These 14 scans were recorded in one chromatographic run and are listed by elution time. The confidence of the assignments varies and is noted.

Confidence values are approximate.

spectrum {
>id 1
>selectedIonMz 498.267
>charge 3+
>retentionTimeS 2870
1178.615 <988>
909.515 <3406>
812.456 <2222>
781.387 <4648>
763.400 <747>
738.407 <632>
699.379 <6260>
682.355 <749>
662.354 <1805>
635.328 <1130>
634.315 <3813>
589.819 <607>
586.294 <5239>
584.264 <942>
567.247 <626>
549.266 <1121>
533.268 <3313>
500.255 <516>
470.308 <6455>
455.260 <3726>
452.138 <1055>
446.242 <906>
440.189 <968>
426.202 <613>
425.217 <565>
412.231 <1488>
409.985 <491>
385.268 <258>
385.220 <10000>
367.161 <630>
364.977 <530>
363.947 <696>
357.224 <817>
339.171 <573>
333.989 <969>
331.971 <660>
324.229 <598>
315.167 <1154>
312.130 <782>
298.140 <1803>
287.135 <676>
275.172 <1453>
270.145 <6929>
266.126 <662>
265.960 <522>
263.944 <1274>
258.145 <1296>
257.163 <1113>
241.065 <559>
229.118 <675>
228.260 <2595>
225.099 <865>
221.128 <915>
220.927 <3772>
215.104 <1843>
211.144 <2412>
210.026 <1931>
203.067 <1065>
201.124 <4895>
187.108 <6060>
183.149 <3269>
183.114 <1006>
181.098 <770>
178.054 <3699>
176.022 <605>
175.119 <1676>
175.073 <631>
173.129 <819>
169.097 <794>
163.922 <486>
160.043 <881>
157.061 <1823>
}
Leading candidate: SD(-18.01)IQSAPLLSSHQK (doubtful, 35%); alternatively S(-18.01)DIQSAPLLSSHQK (doubtful, 30%); alternatively SDIQS(-18.01)APLLSSHQK (doubtful, 15%)
The site of the modification is ambiguous.
Assigned peaks (top candidate):
275.172  y2
412.231  y3
586.294  y5
699.379  y6
812.456  y7
909.515  y8
455.260  y8++
298.140  b3
426.202  b4
584.264  b6
257.163  y2-H2O
258.145  y2-NH3
682.355  y6-NH3
1178.615  y11-NH3
589.819  y11-NH3++
567.247  b6-NH3
157.061  a2
270.145  a3
287.135  internal-QSA
312.130  internal-SSH
324.229  internal-PLL
425.217  internal-LSSH
440.189  internal-SSHQ

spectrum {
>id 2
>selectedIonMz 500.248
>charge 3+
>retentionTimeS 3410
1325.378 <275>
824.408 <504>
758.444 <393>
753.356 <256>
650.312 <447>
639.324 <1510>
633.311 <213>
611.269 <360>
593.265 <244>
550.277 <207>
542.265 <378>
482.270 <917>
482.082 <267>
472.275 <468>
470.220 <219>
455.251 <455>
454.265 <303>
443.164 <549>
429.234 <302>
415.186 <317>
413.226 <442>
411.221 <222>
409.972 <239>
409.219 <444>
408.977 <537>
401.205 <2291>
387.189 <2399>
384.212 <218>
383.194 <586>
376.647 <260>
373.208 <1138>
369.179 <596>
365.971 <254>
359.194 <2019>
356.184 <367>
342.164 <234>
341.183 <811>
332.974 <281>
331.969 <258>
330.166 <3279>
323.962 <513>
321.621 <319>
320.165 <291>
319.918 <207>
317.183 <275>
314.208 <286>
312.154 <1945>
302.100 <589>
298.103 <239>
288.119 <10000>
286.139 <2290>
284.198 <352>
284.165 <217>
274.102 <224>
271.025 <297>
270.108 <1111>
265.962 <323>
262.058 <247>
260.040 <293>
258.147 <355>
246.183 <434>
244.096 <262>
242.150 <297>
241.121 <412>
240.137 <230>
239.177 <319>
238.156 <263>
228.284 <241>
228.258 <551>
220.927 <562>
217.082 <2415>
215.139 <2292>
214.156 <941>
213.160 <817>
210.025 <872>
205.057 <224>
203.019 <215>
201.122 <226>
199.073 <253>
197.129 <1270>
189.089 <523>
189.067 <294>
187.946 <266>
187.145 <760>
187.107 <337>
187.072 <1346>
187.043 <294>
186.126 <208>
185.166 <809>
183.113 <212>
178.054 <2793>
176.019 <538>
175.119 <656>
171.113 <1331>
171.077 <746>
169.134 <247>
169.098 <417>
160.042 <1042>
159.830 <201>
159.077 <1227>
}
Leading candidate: (+57.02)-LDEFLANPETHR (doubtful, 35%)
Assigned peaks:
175.119  y1
413.226  y3
542.265  y4
639.324  y5
320.165  y5++
753.356  y6
824.408  y7
171.113  b1
286.139  b2
415.186  b3
258.147  a2
387.189  a3

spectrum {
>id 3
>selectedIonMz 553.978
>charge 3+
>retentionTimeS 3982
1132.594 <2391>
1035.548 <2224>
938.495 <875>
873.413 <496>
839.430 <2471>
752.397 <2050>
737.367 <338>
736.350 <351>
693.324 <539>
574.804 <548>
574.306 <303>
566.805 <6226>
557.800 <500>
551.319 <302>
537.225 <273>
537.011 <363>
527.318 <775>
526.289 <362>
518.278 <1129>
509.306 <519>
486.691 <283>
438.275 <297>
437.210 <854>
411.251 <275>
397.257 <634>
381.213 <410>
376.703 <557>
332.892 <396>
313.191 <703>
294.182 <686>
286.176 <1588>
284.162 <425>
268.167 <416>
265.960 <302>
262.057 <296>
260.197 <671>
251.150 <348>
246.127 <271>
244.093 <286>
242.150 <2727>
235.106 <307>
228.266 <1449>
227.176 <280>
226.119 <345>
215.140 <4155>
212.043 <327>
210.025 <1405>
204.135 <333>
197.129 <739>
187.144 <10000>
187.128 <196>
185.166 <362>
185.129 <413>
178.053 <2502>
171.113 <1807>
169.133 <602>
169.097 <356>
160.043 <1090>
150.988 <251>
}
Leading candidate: TLAVAAPPVSPEEHLK picked at isotope +1 (confident, 99%)
Monoisotopic mass: 1657.9039 Da; Bonds covered: 9 of 15
Assigned peaks:
260.197  y2
397.257  y3
752.397  y6
376.703  y6++
839.430  y7
938.495  y8
1035.548  y9
518.278  y9++
1132.594  y10
566.805  y10++
215.140  b2
286.176  b3
527.318  b6
557.800  y10-H2O++
197.129  b2-H2O
268.167  b3-H2O
438.275  b5-H2O
509.306  b6-H2O
187.144  a2
169.097  internal-AP
171.113  internal-AV
185.129  internal-LA
242.150  internal-AVA
251.150  internal-HL
284.162  internal-PVS
294.182  internal-PPV
381.213  internal-PPVS

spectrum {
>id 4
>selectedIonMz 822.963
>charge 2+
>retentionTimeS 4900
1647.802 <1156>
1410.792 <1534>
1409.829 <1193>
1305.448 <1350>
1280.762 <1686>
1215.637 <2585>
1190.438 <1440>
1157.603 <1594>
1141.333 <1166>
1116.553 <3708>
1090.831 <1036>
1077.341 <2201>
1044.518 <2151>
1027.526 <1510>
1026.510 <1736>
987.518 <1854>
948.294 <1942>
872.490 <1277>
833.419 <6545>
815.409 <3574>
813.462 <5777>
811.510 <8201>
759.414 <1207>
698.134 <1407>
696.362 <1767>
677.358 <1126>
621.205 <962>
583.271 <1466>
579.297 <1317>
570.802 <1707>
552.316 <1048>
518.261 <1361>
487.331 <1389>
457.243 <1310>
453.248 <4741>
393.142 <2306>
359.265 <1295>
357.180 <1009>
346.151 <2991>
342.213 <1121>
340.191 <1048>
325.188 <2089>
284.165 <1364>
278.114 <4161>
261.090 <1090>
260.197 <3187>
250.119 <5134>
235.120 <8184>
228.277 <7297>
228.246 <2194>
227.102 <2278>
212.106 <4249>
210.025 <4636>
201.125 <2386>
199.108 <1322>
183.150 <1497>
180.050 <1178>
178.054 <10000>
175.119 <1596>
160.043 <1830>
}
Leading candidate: HPELENIPNLQVIK picked at isotope +1 (confident, 99%)
Monoisotopic mass: 1642.9043 Da; Bonds covered: 7 of 13
Assigned peaks:
260.197  y2
359.265  y3
487.331  y4
811.510  y7
1280.762  y11
235.120  b2
833.419  b7
1044.518  b9
1157.603  b10
579.297  b10++
346.151  b3-H2O
815.409  b7-H2O
1026.510  b9-H2O
813.462  precursor-H2O++
325.188  internal-NIP
340.191  internal-PEL
357.180  internal-LEN
453.248  internal-PNLQ
552.316  internal-PNLQV
583.271  internal-PELEN
696.362  internal-PELENI

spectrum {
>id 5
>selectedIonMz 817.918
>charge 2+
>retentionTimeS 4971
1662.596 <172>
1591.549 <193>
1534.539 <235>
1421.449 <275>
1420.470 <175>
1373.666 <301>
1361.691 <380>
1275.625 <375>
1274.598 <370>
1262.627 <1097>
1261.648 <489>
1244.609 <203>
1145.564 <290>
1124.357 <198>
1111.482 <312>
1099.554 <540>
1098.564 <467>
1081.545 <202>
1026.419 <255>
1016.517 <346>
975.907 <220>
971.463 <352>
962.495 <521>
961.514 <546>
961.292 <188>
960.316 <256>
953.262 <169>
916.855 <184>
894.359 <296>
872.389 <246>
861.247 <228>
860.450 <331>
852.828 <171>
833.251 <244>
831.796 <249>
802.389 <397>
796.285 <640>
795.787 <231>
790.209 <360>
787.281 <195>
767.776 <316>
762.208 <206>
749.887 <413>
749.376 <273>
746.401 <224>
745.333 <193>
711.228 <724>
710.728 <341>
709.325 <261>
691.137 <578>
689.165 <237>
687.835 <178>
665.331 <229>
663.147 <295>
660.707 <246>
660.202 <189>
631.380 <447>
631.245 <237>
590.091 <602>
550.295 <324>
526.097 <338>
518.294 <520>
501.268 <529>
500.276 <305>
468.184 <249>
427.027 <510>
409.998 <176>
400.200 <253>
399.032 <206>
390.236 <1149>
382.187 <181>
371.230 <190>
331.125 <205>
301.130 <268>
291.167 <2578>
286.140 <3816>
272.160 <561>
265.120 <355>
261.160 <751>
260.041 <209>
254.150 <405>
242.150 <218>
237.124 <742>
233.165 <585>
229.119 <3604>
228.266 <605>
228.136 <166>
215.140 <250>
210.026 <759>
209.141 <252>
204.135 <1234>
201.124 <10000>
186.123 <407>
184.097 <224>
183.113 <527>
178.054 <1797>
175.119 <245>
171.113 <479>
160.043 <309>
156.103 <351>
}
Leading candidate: LFVEETIHDEFVR picked at isotope +1 (leaning, 75%)
Assigned peaks:
175.119  y1
550.295  y4
665.331  y5
802.389  y6
1016.517  y8
1145.564  y9
1274.598  y10
1373.666  y11
261.160  b2
233.165  a2

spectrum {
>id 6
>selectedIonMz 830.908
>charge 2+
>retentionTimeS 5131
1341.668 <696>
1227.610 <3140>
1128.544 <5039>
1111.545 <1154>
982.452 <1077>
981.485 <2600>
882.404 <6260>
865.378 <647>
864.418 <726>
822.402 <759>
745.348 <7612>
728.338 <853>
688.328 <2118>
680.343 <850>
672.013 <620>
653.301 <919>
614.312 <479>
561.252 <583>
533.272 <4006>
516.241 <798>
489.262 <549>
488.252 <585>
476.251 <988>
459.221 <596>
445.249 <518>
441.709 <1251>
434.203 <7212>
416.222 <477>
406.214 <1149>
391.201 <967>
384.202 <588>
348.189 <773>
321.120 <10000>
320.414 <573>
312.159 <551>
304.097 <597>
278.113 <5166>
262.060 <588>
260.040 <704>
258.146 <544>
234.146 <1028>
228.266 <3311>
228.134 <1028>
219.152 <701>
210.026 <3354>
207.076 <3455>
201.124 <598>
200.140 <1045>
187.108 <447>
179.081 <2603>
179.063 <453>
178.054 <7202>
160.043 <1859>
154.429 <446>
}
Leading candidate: (+43.01)-YNLVFVHGPDQNSK (fairly confident, 90%)
Monoisotopic mass: 1659.8005 Da; Bonds covered: 11 of 13
Assigned peaks:
234.146  y2
348.189  y3
476.251  y4
688.328  y6
745.348  y7
882.404  y8
441.709  y8++
981.485  y9
1128.544  y10
1227.610  y11
614.312  y11++
207.076  b1
321.120  b2
434.203  b3
533.272  b4
680.343  b5
459.221  y4-NH3
865.378  y8-NH3
304.097  b2-NH3
516.241  b4-NH3
179.081  a1
406.214  a3
822.402  precursor-NH3++
200.140  internal-NL-CO
228.134  internal-NL
384.202  internal-FVH

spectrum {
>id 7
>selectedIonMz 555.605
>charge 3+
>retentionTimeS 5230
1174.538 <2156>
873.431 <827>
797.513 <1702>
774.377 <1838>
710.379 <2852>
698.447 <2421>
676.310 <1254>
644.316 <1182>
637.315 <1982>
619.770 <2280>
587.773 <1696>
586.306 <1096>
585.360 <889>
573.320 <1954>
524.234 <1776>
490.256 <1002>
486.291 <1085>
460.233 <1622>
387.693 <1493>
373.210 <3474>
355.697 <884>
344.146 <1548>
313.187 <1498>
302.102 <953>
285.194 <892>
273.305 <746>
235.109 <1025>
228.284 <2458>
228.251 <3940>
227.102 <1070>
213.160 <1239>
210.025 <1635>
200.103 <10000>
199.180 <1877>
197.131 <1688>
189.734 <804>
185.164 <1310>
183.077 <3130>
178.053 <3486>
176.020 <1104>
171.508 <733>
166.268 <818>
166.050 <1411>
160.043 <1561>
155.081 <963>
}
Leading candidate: AQIIDDAYHLM(+15.99)MAR picked at isotope +1 (tentative, 50%); alternatively AQIIDDAYHLMM(+15.99)AR picked at isotope +1 (tentative, 50%)
The site of the modification is ambiguous.
Source protein: Aminopeptidase N (DBV15_03903, A0A4S2KPJ3); Protein positions: 3262-3275
Assigned peaks (top candidate):
524.234  y4
637.315  y5
774.377  y6
387.693  y6++
619.770  y10++
676.310  y11++
200.103  b2
313.187  b3
644.316  b11++
460.233  y4-CH4SO
573.320  y5-CH4SO
710.379  y6-CH4SO
1174.538  y10-CH4SO
587.773  y10-CH4SO++
183.077  b2-NH3
285.194  a3
344.146  internal-IDD

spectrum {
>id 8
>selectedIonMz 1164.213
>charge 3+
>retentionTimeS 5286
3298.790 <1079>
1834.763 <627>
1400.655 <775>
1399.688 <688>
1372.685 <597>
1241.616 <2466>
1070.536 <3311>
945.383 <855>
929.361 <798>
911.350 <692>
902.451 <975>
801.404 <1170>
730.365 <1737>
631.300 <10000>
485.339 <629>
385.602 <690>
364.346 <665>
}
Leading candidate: SSEAAENQQPLTVSLVGC(+57.02)AM(+15.99)SAGNPATAVPQC(+57.02)AR picked at isotope +2 (leaning, 80%); alternatively SSEAAEN(+0.98)QQPLTVSLVGC(+57.02)AM(+15.99)SAGNPATAVPQC(+57.02)AR picked at isotope +1 (doubtful, 5%)
The 1 Da shift has two readings: isotope or deamidation.
Assigned peaks (top candidate):
631.300  y5
730.365  y6
801.404  y7
902.451  y8
1070.536  y10
1241.616  y12
1399.688  y14
1834.763  y18
1400.655  y27++
945.383  b9

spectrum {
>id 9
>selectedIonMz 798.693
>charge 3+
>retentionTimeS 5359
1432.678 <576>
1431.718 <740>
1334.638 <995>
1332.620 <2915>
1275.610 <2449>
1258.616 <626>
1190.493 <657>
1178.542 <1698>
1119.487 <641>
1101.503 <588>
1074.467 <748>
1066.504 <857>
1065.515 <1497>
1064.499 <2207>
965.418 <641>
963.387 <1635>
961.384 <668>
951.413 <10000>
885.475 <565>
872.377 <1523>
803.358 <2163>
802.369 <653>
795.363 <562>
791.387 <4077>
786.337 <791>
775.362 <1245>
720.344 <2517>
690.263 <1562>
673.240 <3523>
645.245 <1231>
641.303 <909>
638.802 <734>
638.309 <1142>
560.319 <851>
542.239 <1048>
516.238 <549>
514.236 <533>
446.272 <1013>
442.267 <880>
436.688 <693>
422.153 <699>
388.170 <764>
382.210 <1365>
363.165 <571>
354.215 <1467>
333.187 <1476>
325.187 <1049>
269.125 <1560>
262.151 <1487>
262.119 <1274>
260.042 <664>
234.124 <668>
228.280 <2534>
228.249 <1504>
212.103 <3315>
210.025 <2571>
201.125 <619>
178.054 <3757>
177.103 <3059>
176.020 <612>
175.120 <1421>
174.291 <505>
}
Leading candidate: (+57.02)-FGC(+57.02)GPGGIC(+57.02)VGPNIC(+57.02)AC(+57.02)NLASR (leaning, 70%)
Assigned peaks:
175.120  y1
262.151  y2
333.187  y3
446.272  y4
560.319  y5
720.344  y6
791.387  y7
951.413  y8
1064.499  y9
1178.542  y10
1275.610  y11
638.309  y11++
1332.620  y12
262.119  b2
422.153  b3
690.263  b7
803.358  b8
963.387  b9
1119.487  b11
177.103  a1
234.124  a2
775.362  a8
212.103  internal-PN
269.125  internal-GPN
325.187  internal-PNI
382.210  internal-GPNI
388.170  internal-NIC(+57.02)

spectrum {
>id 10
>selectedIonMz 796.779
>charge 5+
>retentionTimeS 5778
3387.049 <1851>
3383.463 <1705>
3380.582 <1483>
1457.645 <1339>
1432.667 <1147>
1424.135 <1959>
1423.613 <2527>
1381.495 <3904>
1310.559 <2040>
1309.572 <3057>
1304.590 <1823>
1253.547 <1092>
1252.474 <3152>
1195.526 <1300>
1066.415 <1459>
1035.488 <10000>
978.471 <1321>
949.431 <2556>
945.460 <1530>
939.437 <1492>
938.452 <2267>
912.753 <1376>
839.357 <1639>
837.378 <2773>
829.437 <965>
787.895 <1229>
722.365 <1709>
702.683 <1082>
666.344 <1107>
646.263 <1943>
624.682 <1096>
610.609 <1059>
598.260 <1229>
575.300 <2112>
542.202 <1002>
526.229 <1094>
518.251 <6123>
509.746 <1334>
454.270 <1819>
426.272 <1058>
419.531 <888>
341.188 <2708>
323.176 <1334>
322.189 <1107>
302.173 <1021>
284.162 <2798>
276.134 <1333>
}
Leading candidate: AVTSLFQSAVIQESGSTTHHEVDVFGGC(+57.02)PTDFSFH(+57.02)K (doubtful, 35%)
Assigned peaks:
341.188  y2
575.300  y4
722.365  y5
837.378  y6
938.452  y7
1035.488  y8
518.251  y8++
1195.526  y9
598.260  y9++
1309.572  y11
1423.613  y25-NH3++
454.270  b5-H2O
276.134  internal-FQ
284.162  internal-TSL-H2O
302.173  internal-TSL

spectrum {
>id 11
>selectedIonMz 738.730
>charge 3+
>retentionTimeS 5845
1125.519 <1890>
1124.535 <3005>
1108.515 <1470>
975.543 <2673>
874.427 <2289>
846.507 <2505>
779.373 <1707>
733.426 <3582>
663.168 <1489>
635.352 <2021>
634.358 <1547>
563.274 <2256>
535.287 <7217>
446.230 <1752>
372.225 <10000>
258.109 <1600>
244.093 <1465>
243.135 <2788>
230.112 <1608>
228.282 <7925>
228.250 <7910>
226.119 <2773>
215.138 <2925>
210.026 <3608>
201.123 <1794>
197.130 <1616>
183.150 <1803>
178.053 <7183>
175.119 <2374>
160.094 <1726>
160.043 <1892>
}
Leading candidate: VGGNTPNNLQEIELVVYPQK picked at isotope +2 (fairly confident, 85%)
Monoisotopic mass: 2211.1535 Da; Bonds covered: 6 of 19
Assigned peaks:
372.225  y3
535.287  y4
634.358  y5
733.426  y6
846.507  y7
1124.535  b11

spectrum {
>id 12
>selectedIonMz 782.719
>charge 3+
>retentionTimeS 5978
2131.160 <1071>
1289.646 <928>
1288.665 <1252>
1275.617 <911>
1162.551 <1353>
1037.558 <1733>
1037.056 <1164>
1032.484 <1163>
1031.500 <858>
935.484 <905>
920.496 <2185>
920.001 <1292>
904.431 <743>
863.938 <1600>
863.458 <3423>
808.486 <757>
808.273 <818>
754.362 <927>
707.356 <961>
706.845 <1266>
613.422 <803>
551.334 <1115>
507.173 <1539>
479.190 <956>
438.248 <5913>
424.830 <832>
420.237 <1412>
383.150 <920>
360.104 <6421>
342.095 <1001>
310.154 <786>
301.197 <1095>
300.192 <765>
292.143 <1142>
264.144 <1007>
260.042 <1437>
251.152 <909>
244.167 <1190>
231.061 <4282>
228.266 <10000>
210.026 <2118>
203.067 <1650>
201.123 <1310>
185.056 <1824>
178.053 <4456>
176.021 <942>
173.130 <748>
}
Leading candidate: DDEFLSLLHIMHNNDIPGHK picked at isotope +1 (confident, 99%)
Monoisotopic mass: 2344.1270 Da; Bonds covered: 10 of 19
Assigned peaks:
438.248  y4
551.334  y5
1031.500  y9
1162.551  y10
1275.617  y11
706.845  y12++
863.458  y15++
920.001  y16++
231.061  b2
360.104  b3
507.173  b4
420.237  y4-H2O
342.095  b3-H2O
203.067  a2
292.143  internal-PGH
383.150  internal-MHN
920.496  y16++ isotope

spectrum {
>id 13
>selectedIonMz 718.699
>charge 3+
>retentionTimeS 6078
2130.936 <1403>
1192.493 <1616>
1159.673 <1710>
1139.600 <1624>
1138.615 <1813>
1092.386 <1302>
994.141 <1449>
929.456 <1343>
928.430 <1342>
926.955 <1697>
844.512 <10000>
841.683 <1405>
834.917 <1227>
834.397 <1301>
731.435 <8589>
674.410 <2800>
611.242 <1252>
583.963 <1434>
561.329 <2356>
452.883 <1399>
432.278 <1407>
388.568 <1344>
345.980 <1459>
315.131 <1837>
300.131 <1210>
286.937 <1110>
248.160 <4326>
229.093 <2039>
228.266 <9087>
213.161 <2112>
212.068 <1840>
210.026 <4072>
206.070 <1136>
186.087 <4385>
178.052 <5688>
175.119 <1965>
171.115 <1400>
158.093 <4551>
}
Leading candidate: NAEGGFTSTQDTVLGLEALTK picked at isotope +2 (fairly confident, 90%)
Monoisotopic mass: 2151.0695 Da; Bonds covered: 9 of 20
Assigned peaks:
248.160  y2
432.278  y4
561.329  y5
674.410  y6
731.435  y7
844.512  y8
1159.673  y11
186.087  b2
315.131  b3
1192.493  b12-NH3
158.093  a2
171.115  internal-LG
213.161  internal-VL

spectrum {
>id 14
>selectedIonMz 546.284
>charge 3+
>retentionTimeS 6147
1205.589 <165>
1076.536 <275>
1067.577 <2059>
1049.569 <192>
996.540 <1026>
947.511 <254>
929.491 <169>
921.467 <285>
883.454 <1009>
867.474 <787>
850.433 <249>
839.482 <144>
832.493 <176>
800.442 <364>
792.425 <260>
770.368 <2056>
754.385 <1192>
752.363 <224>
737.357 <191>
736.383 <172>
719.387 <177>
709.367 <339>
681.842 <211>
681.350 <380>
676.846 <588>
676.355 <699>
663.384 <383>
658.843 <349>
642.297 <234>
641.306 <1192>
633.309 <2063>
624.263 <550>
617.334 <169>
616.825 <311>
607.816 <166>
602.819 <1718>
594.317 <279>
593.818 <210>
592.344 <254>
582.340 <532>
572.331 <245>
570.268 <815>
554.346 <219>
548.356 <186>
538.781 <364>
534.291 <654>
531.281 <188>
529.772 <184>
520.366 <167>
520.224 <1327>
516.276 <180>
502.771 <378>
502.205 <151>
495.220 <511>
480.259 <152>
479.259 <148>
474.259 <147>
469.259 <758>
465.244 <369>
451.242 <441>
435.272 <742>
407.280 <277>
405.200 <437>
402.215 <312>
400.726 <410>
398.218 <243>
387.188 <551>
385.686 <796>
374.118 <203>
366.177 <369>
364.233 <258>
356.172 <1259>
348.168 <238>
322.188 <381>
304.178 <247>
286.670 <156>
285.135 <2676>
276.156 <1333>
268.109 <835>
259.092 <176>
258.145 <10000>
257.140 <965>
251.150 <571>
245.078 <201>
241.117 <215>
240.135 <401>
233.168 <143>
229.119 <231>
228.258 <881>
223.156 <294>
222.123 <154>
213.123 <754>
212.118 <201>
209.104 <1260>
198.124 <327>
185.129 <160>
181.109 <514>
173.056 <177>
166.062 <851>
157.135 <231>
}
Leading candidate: (+57.02)-DLFHALIHLDEEK (leaning, 80%); alternatively D(+57.02)LFHALIHLDEEK (doubtful, 5%)
The site of the modification is ambiguous.
Assigned peaks (top candidate):
276.156  y2
405.200  y3
520.224  y4
633.309  y5
770.368  y6
385.686  y6++
883.454  y7
996.540  y8
1067.577  y9
534.291  y9++
602.819  y10++
402.215  y10+++
676.355  y11++
451.242  y11+++
173.056  b1
570.268  b4
641.306  b5
754.385  b6
867.474  b7
502.771  b8++
616.825  b10++
681.350  b11++
387.188  y3-H2O
752.363  y6-H2O
1049.569  y9-H2O
593.818  y10-H2O++
736.383  b6-H2O
607.816  b10-H2O++
258.145  a2
839.482  a7
157.135  internal-AL-CO
181.109  internal-HA-CO
185.129  internal-AL
209.104  internal-HA
223.156  internal-IH-CO
229.119  internal-LD
245.078  internal-DE
251.150  internal-IH
257.140  internal-FH-CO
259.092  internal-EE
285.135  internal-FH
322.188  internal-HAL
356.172  internal-FHA
364.233  internal-LIH
366.177  internal-HLD
374.118  internal-DEE
398.218  internal-LFH
435.272  internal-HALI
469.259  internal-LFHA
479.259  internal-IHLD
495.220  internal-HLDE
594.317  y10-H2O++ isotope

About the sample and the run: The analysed material came from Temnothorax nylanderi. The study asks how the cestode Anomotaenia brevis changes its ant intermediate host Temnothorax nylanderi, which lives longer and changes behaviour and colour when infected. Haemolymph proteomes of infected ants and uninfected ants were compared to find parasite-secreted proteins and shifts in host proteins. The proteins had been digested by trypsin. Peptides were fragmented with HCD and the spectra were recorded on Q Exactive HF.